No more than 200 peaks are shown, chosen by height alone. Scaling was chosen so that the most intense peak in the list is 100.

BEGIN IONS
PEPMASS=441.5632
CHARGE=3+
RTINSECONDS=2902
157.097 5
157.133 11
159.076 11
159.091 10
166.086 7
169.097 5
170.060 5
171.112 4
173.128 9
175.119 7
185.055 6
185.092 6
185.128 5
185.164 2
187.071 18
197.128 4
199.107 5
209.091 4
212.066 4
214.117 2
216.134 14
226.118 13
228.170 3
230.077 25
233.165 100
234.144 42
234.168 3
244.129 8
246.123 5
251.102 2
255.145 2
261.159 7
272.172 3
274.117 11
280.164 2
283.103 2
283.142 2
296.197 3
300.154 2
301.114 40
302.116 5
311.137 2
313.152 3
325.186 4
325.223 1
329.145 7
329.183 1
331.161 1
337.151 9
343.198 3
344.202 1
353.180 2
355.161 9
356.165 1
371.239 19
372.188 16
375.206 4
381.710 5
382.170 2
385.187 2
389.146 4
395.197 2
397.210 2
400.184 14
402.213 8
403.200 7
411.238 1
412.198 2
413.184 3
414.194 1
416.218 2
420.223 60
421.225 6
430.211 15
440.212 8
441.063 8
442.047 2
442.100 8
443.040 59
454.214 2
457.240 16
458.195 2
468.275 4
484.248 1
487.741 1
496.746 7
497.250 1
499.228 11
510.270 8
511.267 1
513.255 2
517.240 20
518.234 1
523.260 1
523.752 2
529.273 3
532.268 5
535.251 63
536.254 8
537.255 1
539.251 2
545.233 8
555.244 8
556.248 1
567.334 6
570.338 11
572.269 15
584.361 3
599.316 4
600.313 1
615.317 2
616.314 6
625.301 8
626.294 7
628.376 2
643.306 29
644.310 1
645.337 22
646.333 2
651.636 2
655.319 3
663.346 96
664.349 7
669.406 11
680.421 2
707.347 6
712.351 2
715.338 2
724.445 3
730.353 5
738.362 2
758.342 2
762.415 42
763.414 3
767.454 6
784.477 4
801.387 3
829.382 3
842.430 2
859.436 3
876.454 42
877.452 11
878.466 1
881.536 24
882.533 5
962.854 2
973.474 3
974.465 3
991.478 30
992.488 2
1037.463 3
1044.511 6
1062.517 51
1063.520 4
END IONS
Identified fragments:
* 157.13 = internal-IA-CO
* 159.08 = internal-AD-CO
* 159.09 = imm. W
* 185.13 = internal-IA
* 187.07 = internal-AD
* 214.12 = internal-NV
* 216.13 = y2-H2O
* 228.17 = internal-VK
* 230.08 = internal-DN
* 233.17 = a2
* 234.14 = y2
* 234.17 = a2 isotope
* 244.13 = internal-KD
* 246.12 = internal-WS-CO
* 261.16 = b2
* 274.12 = internal-WS
* 300.15 = internal-IAD
* 301.11 = internal-ADN
* 302.12 = internal-ADN isotope
* 329.15 = internal-DNV
* 343.20 = internal-VKD
* 344.20 = internal-VKD isotope
* 381.71 = y6^2
* 389.15 = internal-DWS
* 400.18 = internal-ADNV
* 402.21 = y3-H2O
* 403.20 = y3-NH3
* 420.22 = y3
* 421.23 = y3 isotope
* 430.21 = internal-KDW
* 457.24 = internal-DNVK
* 517.24 = y4-H2O
* 529.27 = internal-VKDW
* 535.25 = y4
* 536.25 = y4 isotope
* 537.26 = y4 2nd isotope
* 643.31 = b6-NH3
* 644.31 = b6-NH3 isotope
* 645.34 = y5-H2O
* 663.35 = y5
* 664.35 = y5 isotope
* 762.42 = y6
* 763.41 = y6 isotope
* 859.44 = y7-NH3
* 876.45 = y7
* 877.45 = y7 isotope
* 973.47 = y8-H2O
* 974.47 = y8-NH3
* 991.48 = y8
* 992.49 = y8 isotope
* 1044.51 = y9-H2O
* 1062.52 = y9
* 1063.52 = y9 isotope
Likeliest peptide: FIADNVKDWSK
Posterior probability: 99%
Chemical formula: C61H91N15O18; Monoisotopic mass: 1321.6667 Da; Explained intensity: 64%; Precursor neutral mass: 1321.668 Da; Residues the ladder does not order: F1-I2, S10-K11

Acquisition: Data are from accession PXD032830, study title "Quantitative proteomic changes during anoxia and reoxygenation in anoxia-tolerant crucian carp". Experimental condition: organism: Carassius carassius. Digestion: trypsin. Data acquired on Q Exactive.